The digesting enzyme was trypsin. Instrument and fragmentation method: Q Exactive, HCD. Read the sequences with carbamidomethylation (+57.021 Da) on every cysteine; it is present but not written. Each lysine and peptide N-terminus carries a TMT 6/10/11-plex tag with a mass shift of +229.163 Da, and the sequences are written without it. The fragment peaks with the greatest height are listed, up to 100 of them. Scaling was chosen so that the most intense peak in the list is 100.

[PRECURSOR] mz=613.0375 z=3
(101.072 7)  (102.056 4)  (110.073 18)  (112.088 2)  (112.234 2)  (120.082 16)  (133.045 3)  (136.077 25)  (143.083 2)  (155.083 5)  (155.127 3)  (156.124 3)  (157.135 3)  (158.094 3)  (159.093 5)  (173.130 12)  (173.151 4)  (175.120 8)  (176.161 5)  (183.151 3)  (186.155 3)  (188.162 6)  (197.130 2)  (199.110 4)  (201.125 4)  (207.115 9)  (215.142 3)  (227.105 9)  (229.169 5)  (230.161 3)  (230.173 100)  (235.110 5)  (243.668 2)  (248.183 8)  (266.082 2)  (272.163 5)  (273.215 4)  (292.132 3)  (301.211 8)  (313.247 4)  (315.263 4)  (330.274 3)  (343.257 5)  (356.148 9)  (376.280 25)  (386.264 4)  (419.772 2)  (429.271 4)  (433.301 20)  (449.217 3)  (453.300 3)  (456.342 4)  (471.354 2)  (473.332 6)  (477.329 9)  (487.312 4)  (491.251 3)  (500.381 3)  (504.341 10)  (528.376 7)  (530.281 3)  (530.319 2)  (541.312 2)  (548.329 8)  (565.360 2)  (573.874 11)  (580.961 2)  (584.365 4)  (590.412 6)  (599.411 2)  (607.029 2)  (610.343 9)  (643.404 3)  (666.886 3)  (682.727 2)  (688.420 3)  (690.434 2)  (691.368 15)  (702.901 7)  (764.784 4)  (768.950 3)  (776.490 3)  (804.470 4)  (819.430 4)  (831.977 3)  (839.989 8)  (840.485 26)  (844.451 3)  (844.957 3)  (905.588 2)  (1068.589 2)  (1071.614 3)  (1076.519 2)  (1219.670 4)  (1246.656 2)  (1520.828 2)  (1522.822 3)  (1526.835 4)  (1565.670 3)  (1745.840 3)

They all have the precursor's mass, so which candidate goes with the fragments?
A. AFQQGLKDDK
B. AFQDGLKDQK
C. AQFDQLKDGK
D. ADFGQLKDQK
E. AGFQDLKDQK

C, i.e. AQFDQLKDGK. Match counts for b and y ions: 3 for A, 6 for B, 12 for C, 4 for D and 5 for E.

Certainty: 0.99
Assigned peaks:
ion	m/z
Imm-Q	101.072
Imm-F	120.082
whole tag	230.173
a1	273.215
b1	301.211
y1	376.280
b2	429.271
y2	433.301
y4²⁺	453.300
y3-H2O	530.319
y3	548.329
y6-NH3²⁺	565.360
y6²⁺	573.874
internal QLK	599.411
p-H2O³⁺	607.029
internal LKDG	643.404
b4	691.368
b8²⁺	702.901
y9²⁺	768.950
b5	819.430
y4	905.588